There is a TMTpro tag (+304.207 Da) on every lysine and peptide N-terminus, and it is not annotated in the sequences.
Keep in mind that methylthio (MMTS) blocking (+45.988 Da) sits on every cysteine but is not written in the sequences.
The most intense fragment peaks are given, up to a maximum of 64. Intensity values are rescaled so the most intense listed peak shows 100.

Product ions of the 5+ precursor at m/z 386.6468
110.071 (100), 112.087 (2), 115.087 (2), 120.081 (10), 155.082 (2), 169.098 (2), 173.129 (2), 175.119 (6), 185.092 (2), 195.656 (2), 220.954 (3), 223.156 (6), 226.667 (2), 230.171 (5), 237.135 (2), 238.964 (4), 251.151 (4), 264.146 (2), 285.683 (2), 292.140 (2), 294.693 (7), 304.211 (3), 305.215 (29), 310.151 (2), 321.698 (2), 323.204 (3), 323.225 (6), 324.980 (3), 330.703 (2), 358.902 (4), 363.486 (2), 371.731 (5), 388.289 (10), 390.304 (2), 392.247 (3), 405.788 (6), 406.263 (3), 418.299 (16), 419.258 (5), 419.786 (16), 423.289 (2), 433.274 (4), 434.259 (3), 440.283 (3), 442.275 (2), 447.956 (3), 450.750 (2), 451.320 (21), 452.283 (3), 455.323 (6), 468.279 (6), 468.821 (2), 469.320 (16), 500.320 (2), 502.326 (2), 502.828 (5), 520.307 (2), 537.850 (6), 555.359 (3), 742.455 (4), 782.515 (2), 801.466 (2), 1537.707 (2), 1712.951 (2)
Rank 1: TKVHLPGHK - 99%
Formula: C70[13C]21H152N18[15N]6O20; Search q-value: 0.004; Protein: YLP motif-containing protein 1 (YLPM1, P49750); Organism: Homo sapiens
Explained peaks:
110.071 → immonium H
155.082 → PG internal
223.156 → HL-CO internal
237.135 → VH internal
251.151 → HL internal
292.140 → PGH internal
294.693 → y2++
305.215 → whole tag
323.204 → y3++
358.902 → b4+++
371.731 → y4++
406.263 → b1
419.786 → b2++
447.956 → b7+++
451.320 → y1
469.320 → b3++
537.850 → b4++
742.455 → y4

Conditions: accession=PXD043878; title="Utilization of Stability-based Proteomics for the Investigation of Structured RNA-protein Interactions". This one is from Homo sapiens. Recorded for this sample: strain: LNCaP; material: nuclear lysate. Digestion was done with trypsin. Spectra were acquired by HCD fragmentation; the instrument was Orbitrap Exploris 480.